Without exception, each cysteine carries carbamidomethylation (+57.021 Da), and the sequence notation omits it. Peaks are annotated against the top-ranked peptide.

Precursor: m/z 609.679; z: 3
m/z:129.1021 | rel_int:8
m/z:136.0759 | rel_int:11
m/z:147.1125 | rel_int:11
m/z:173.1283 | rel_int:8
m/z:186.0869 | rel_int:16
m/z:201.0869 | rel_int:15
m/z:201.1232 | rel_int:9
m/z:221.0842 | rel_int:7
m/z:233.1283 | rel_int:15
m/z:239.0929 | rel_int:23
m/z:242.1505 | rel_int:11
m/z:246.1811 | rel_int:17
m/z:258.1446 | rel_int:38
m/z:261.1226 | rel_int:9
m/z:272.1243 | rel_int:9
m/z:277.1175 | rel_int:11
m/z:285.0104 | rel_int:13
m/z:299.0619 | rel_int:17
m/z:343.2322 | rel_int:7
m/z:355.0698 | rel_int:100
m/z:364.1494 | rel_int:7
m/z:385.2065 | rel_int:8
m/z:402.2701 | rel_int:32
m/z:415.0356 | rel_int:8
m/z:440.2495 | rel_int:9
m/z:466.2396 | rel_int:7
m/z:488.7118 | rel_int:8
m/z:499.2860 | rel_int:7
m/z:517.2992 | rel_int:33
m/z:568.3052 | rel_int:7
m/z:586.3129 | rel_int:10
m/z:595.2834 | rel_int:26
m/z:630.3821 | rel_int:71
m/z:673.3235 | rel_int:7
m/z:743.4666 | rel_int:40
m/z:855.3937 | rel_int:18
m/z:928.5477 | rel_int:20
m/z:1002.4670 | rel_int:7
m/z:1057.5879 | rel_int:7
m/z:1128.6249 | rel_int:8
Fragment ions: y1 (147.1125), y2 (246.1811), y3^2 (173.1283), y4 (402.2701), y5 (517.2992), y6 (630.3821), y7 (743.4666), y9 (928.5477), y10 (1057.5879), y11 (1128.6249), b3 (258.1446), b5 (499.2860), b6 (586.3129), y1-18 (129.1021), b6-18 (568.3052), internal-GQ (186.0869), internal-AE (201.0869), internal-SL (201.1232), internal-IQ (242.1505), internal-DGV (272.1243), internal-IDGV (385.2065)
What it could be:
  SGLIQSLAEGQIIDGVVK (almost certain)
Modifications: none | Formula: C80H139N21O27 | Theoretical neutral mass: 1826.0149 Da | Matched intensity: 55% | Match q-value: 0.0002 | Stretches of unproven order: S1-L3, I4-Q5, G10-Q11

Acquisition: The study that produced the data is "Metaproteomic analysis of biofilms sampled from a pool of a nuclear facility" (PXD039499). Recorded for this sample: organism: biofilm bacterial community (Sphingomonas, Caulobacter, Acidovorax); material: biofilm scraped from pool wall; setting: storage pool for radioactive materials in a nuclear facility. Proteolytic enzyme: trypsin. Instrument used: Q Exactive HF.